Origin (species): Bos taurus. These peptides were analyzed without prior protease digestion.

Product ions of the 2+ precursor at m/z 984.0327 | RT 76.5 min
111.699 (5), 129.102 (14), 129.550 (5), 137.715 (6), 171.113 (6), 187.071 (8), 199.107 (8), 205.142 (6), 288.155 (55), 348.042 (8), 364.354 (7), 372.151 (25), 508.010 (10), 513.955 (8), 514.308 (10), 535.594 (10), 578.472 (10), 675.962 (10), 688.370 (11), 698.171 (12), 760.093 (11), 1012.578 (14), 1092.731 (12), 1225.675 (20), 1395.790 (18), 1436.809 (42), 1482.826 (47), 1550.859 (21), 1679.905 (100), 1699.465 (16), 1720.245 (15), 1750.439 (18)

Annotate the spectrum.
288.155	y3
1012.578	y9
1225.675	y11
1395.790	y13
1482.826	y14
187.071	b2
372.151	b4
1436.809	b14
1550.859	b15
1679.905	b16
171.113	int. GL
199.107	int. PT

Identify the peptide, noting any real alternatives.
DAGQISGLNVLRVINEPTA
Estimated confidence: confident, 99%
Also possible: -